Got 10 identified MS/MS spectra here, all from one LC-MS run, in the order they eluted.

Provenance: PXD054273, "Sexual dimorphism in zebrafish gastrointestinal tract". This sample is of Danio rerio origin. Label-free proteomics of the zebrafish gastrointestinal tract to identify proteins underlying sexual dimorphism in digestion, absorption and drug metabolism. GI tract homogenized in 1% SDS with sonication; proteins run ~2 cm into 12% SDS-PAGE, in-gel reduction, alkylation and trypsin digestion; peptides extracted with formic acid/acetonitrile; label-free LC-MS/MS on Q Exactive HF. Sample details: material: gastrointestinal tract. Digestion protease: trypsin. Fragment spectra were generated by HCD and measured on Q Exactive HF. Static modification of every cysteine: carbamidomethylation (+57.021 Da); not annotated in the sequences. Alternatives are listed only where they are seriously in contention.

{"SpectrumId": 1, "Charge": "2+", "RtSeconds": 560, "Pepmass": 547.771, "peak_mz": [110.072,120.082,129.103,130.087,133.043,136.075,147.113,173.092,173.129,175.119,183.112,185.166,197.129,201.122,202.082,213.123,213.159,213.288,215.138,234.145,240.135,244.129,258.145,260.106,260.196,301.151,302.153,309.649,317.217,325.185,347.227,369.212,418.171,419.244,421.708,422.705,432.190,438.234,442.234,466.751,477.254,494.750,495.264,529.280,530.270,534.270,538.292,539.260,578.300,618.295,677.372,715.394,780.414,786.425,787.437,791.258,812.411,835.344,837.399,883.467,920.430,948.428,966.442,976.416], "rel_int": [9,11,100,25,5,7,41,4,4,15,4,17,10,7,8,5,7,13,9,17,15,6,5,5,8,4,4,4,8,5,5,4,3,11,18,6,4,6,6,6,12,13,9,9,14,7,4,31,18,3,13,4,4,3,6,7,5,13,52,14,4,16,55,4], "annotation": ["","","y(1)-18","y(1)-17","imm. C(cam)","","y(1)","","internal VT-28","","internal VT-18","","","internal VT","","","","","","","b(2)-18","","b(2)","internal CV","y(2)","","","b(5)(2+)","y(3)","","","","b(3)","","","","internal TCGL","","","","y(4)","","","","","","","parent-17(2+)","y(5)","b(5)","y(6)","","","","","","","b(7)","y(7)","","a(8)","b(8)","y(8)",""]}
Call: KECVTCGLK (99%)

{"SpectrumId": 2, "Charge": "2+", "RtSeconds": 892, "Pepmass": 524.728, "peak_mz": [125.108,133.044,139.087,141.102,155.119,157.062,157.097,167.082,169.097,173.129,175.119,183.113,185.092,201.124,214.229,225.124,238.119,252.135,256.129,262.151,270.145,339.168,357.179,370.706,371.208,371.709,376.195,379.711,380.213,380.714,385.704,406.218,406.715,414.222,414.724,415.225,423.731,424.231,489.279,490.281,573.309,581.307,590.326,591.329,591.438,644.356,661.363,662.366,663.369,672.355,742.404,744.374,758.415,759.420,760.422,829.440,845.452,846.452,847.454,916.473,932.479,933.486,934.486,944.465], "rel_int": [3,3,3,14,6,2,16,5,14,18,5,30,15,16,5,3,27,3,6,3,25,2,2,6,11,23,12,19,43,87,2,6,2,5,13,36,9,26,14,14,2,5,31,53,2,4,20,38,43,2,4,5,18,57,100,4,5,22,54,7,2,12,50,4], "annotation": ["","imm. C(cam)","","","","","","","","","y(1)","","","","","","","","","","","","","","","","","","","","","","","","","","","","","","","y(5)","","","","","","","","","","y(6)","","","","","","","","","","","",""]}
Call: SGCYSYVGR (90%)
Probable co-eluting peptide: LSSPATLNSR, 2+, precursor 523.29. Ions: b(2) 201.124, y(2) 262.151, y(3) 376.195, y(4) 489.279, y(5) 590.326, y(6) 661.363, y(7) 758.415, y(8) 845.452, y(9) 932.479

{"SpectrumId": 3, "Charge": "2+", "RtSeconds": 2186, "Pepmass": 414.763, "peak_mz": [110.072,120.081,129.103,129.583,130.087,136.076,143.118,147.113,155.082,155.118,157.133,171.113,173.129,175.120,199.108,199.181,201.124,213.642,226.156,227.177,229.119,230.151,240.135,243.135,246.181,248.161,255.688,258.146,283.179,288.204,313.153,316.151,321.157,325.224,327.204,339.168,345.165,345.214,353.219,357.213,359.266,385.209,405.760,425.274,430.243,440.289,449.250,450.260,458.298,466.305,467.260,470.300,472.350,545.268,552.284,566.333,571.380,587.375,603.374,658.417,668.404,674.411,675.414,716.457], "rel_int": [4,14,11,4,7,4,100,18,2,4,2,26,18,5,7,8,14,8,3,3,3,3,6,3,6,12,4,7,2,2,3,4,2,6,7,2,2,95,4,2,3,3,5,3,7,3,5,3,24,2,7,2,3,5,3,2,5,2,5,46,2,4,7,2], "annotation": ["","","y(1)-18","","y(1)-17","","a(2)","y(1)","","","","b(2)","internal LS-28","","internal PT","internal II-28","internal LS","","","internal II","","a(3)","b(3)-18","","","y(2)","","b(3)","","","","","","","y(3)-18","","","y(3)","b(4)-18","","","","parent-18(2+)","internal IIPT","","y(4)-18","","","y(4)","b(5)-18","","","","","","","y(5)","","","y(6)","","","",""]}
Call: GLSIIPTK (99%)
Probable co-eluting peptide: KPGPSVSDLIVK, 3+, precursor 413.91. Ions: b(2) 226.156, y(2) 246.181, b(3) 283.179, y(3) 359.266, b(5) 467.260, y(4) 472.350, b(6) 566.333, y(5) 587.375, y(6) 674.411

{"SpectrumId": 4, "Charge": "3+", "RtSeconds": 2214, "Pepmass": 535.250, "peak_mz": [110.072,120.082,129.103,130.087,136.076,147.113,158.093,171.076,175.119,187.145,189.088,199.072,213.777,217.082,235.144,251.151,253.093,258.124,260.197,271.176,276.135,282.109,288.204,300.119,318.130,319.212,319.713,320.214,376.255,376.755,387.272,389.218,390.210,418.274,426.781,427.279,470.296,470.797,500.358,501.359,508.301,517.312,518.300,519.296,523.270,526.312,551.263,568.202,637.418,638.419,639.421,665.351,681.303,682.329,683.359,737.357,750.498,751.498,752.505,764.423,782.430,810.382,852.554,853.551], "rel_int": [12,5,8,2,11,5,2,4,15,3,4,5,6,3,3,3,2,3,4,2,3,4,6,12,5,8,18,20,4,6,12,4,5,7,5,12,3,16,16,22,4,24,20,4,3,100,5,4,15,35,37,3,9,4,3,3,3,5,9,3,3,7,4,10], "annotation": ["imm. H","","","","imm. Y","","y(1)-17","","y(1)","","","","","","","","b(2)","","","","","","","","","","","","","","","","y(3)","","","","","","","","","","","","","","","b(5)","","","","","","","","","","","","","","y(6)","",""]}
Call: DHAEDLLEYQNTR (90%)

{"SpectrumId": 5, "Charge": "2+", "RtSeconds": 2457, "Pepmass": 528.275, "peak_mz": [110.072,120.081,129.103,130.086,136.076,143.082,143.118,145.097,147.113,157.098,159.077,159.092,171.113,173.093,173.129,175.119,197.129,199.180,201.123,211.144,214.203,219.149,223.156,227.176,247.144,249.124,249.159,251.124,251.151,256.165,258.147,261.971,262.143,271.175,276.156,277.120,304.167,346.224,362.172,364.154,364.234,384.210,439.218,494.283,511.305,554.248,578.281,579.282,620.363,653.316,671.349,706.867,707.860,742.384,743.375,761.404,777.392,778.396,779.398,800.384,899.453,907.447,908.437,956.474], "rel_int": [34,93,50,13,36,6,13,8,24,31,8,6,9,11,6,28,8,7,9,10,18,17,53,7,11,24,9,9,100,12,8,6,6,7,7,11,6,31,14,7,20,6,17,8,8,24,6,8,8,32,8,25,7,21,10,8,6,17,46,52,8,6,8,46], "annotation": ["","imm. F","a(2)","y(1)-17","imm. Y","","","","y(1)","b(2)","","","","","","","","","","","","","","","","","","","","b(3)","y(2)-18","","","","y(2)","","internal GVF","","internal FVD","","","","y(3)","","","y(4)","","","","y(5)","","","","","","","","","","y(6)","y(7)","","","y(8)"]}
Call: VGVFVDYEK (99%)

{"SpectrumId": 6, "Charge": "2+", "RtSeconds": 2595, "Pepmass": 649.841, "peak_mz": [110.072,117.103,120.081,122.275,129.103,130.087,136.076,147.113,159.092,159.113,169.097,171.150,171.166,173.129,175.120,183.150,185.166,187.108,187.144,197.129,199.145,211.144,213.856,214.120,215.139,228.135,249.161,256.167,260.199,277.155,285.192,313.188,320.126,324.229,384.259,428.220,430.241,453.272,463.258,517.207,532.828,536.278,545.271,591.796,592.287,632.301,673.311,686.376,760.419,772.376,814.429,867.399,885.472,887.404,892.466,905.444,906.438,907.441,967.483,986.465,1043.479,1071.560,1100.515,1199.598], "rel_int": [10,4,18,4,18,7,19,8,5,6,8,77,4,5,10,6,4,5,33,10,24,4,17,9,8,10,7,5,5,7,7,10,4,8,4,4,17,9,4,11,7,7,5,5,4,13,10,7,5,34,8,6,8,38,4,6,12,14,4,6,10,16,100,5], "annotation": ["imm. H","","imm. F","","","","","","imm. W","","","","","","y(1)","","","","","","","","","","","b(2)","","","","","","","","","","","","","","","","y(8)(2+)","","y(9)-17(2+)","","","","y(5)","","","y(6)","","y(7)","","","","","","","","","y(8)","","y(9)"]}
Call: VQWAQHFINR (90%)

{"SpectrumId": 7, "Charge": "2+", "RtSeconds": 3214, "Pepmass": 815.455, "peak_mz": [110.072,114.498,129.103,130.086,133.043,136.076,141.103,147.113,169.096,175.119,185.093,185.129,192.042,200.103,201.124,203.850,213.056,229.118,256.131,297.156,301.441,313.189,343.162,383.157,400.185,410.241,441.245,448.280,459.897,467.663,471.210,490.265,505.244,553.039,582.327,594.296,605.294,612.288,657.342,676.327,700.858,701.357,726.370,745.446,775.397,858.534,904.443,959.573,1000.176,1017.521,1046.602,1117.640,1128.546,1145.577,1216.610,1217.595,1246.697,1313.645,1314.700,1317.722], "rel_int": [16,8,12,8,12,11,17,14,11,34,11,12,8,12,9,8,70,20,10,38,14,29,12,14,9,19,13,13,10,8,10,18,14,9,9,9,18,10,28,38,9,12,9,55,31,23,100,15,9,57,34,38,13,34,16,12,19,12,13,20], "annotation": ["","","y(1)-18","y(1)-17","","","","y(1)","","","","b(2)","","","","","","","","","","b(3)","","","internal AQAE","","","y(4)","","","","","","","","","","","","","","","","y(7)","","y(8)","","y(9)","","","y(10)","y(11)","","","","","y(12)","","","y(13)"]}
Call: LAQAEASTLPSISITK (99%)
Probable co-eluting peptide: IDSPAQIEVADVTDR, 2+, precursor 814.91. Ions: y(1) 175.119, b(2) 229.118, y(4) 490.265, y(5) 605.294, y(6) 676.327, y(7) 775.397, y(8) 904.443, y(9) 1017.521, y(10) 1145.577

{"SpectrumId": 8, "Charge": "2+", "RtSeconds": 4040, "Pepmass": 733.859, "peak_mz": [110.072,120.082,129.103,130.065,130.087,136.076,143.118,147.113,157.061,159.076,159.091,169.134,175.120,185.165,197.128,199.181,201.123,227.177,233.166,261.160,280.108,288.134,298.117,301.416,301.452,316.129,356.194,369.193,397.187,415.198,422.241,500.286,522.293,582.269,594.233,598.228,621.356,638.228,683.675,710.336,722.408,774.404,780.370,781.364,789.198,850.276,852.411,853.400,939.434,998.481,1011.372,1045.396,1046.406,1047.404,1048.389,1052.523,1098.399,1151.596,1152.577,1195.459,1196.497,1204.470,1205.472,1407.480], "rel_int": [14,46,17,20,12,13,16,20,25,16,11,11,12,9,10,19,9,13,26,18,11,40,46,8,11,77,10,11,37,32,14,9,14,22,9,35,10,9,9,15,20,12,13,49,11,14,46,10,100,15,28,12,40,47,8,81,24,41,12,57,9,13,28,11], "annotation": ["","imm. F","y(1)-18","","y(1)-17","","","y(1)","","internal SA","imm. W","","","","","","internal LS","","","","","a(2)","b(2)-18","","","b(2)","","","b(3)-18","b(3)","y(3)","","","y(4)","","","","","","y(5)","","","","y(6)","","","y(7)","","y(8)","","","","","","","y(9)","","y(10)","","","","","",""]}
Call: EWVLSAAQCFQK (99%)

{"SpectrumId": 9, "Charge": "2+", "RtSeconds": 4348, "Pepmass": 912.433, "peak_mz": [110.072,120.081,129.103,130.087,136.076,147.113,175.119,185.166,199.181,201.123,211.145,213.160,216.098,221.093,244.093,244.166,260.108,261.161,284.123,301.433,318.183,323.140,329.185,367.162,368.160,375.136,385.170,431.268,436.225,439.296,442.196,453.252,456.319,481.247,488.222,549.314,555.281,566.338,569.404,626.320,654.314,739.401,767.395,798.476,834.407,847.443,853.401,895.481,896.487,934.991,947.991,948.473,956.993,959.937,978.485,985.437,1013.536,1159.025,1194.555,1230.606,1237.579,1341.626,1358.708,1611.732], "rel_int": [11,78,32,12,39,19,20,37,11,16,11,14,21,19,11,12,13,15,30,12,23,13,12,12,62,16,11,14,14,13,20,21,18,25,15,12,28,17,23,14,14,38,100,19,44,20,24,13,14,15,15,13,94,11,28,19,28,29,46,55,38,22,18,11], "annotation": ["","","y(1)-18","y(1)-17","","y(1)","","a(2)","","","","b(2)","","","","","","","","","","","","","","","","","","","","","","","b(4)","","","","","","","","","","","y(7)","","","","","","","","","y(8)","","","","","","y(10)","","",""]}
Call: IVDCVMQMTEEDILK (90%)

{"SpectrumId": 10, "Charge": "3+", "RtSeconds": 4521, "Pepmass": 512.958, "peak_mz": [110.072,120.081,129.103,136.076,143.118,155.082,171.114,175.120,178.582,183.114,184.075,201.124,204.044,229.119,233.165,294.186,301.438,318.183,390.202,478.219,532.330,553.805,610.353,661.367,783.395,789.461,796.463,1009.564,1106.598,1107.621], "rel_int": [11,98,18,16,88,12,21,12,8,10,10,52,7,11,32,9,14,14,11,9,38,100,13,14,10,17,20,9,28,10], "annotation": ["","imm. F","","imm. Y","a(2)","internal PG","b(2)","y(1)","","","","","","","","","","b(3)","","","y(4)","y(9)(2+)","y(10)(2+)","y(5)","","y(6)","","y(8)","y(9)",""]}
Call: GLFLPGYKEPLFR (99%)